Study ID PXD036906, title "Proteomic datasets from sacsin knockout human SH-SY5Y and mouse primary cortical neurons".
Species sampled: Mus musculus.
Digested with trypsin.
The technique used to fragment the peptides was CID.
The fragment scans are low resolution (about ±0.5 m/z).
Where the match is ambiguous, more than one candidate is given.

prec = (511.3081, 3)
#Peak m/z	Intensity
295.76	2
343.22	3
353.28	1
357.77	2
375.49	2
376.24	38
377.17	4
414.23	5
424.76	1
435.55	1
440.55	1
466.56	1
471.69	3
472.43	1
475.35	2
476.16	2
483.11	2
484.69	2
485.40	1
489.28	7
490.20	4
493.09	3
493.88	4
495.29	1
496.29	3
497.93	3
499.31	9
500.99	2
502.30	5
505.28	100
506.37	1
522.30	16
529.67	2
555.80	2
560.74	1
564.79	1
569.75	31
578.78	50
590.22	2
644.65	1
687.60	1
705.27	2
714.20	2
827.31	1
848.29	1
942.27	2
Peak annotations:
b1+ 343.22
y1+ 376.24
y1+ isotope 377.17
b5++ 414.23
b6++ 471.69
y2+ 489.28
p-H2O+++ 505.28
b7++ or y7-H2O++ 522.30
b8-H2O++ 569.75
b8++ 578.78
y3+ 590.22
y4+ 705.27
b4+ 714.20
First choice: (tmt)-LQNELDTLK(tmt)
Confidence in the match: confident
Modified residues: a TMT 6/10/11-plex tag on the N-terminus and a TMT 6/10/11-plex tag on K9; Theoretical neutral mass: 1530.9023 Da; Error: +0.1 ppm; Explained intensity: 79%; Bond coverage: 6 of 8; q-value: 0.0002; Protein match: CAP-Gly domain-containing linker protein 1 (Clip1, Q922J3); Location: 1072-1080; Protein's organism: Mus musculus; Precursor neutral mass: 1530.902 Da; Residues whose order the peaks leave open: Q2-E4